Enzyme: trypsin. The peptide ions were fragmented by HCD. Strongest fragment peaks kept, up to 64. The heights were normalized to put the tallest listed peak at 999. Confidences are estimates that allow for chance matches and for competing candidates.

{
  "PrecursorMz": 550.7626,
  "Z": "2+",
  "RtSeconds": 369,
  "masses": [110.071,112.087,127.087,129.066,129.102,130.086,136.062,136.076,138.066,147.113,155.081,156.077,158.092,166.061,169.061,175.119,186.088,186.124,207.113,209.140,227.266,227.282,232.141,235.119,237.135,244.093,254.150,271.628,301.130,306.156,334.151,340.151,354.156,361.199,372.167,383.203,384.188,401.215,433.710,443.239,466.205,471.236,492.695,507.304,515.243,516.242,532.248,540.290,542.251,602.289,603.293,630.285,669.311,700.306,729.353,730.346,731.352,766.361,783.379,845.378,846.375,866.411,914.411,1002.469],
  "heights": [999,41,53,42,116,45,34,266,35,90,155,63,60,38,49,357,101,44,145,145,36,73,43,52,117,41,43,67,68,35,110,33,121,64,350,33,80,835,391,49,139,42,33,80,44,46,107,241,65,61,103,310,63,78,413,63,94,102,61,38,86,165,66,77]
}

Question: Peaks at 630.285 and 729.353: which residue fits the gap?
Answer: Observed 99.068, residue mass 99.068, matched to valine (V).

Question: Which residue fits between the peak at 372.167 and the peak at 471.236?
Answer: The interval measures 99.069 and matches valine (V), residue mass 99.068.

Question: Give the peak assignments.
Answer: 175.12 -> y1+ +R; 401.22 -> y3+ +PE; 516.24 -> y4+ +D; 630.29 -> y5+ +N; 729.35 -> y6+ +V; 866.41 -> y7+ +H; 433.71 -> y7++; 515.24 -> y8++ +Y; 372.17 -> b3+ +AYH; 471.24 -> b4+ +V; 700.31 -> b6+ +ND; 158.09 -> y1-NH3+; 383.20 -> y3-H2O+; 384.19 -> y3-NH3+; 354.16 -> b3-H2O+; 207.11 -> a2+; 443.24 -> a4+; 542.25 -> precursor-NH3++; 209.14 -> int. HV-CO; 237.14 -> int. HV; 301.13 -> int. YH; 466.21 -> int. HVND; 110.07 -> imm(H); 112.09 -> imm(R-NH3); 136.08 -> imm(Y)

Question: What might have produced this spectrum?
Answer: AYHVNDPER [confident, 99%]